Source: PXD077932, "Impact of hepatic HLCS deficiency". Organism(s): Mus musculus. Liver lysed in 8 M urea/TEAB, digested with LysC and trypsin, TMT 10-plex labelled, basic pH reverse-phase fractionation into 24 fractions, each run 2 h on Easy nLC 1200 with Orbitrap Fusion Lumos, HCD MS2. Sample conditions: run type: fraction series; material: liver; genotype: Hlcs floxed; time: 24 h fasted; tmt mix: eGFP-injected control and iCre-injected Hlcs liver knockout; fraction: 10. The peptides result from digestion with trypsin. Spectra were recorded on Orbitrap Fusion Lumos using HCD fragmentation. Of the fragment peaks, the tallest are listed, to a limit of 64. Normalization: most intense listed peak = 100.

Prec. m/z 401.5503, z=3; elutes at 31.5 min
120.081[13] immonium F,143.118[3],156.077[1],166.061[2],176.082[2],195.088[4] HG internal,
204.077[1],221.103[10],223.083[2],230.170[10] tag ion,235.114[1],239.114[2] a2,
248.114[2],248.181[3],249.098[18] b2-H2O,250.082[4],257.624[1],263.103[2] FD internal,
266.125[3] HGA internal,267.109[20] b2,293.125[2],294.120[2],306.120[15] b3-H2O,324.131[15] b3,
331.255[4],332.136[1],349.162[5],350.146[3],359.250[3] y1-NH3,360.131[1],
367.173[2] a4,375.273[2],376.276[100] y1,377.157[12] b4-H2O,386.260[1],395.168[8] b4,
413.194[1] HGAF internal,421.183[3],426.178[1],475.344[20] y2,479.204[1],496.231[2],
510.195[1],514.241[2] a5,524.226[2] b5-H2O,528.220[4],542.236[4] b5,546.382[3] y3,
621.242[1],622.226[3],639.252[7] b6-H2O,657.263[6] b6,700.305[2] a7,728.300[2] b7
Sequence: EHGAFDAVK[TMT6plex] - 0.99
PTMs: a TMT 6/10/11-plex tag on K9; Calculated mass: 1201.6294 Da; Error: -0.3 ppm; Matched intensity: 80%; Bonds covered: 7 of 8; Protein's organism: Mus musculus; Order not shown by the fragments: E1-H2